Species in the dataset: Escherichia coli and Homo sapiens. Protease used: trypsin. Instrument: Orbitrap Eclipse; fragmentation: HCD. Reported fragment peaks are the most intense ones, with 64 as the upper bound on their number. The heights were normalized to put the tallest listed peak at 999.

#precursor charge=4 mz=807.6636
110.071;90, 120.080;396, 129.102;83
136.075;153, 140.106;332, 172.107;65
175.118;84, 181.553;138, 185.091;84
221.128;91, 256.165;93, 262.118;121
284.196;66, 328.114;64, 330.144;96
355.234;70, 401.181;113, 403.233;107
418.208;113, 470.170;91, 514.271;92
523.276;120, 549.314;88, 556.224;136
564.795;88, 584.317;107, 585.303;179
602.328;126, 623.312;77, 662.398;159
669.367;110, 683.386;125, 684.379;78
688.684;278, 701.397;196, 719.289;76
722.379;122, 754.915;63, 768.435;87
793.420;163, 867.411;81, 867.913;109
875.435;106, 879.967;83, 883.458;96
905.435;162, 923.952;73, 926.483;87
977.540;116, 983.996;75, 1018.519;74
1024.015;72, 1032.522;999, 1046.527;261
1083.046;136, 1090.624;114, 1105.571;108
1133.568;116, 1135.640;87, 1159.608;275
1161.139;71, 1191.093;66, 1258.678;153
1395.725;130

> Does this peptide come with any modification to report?
Yes (propionylation on K5).

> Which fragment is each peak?
669.367 y6 | 768.435 y7 +V | 883.458 y8 +D | 1046.527 y9 +Y | 1159.608 y10 +I | 1258.678 y11 +V | 1395.725 y12 +H | 754.915 y13^2+ +L | 926.483 y16^2+ +DLD | 983.996 y17^2+ +D | 1032.522 y18^2+ +P | 688.684 y18^3+ | 1083.046 y19^2+ +T | 1133.568 y20^2+ +T | 418.208 b4 | 602.328 b5 +K(+56.03) | 701.397 b6 +V | 129.102 y1-H2O | 1024.015 y18-NH3^2+ | 330.144 b3-NH3 | 401.181 b4-NH3 | 584.317 b5-H2O | 585.303 b5-NH3 | 683.386 b6-H2O | 523.276 b9-H2O^2+ | 172.107 a2 | 256.165 internal AK(+56.03) | 262.118 internal FN | 284.196 internal K(+56.03)V | 328.114 internal PDD | 355.234 internal AK(+56.03)V | 403.233 internal FAK(+56.03) | 556.224 internal PDDLD | 110.071 imm(H) | 120.080 imm(F) | 136.075 imm(Y)

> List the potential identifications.
1) QAFAK(+56.03)VFNTTPDDLDLHVIYDVSHNIAK 0.90

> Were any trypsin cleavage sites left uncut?
No missed cleavages.

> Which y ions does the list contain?
y6, y7, y8, y9, y10, y11, y12, y13, y16, y17, y18, y19 and y20.